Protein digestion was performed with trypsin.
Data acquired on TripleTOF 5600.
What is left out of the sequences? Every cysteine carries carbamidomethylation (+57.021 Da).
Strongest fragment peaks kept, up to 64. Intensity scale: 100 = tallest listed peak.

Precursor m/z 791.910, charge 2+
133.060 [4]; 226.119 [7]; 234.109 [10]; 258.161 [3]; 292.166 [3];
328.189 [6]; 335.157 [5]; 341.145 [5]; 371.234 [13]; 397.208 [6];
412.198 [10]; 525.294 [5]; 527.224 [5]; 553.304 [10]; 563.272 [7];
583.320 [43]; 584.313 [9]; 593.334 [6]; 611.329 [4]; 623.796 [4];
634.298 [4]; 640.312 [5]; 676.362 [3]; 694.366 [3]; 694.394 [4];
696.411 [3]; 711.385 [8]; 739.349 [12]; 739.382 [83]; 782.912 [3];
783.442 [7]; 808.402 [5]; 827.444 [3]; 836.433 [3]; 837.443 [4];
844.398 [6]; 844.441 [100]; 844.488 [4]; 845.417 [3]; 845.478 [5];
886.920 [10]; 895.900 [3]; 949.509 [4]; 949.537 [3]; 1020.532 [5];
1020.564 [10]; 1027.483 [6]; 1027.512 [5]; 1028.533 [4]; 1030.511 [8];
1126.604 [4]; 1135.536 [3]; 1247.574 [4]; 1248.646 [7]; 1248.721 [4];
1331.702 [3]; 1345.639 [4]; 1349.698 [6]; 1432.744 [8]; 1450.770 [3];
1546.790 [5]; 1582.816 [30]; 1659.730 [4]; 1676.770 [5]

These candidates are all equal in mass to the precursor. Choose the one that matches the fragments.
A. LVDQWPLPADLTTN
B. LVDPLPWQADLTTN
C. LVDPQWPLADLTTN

Option C.

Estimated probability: 99%
Annotation: {"844.44": "y8", "739.38": "b6", "1582.82": "prec", "234.11": "y2", "412.20": "internal-PQW", "553.30": "b5", "1020.56": "b9", "1030.51": "y9", "711.39": "a6", "1432.74": "b13-H2O", "226.12": "internal-PQ", "1248.65": "b11", "563.27": "y5", "328.19": "b3", "397.21": "internal-PLAD", "1349.70": "b12", "335.16": "y3", "341.15": "internal-DPQ", "527.22": "internal-DPQW", "634.30": "y6", "949.51": "b8", "133.06": "y1", "1450.77": "b13", "1331.70": "b12-H2O", "782.91": "prec-H2O++", "836.43": "b7"}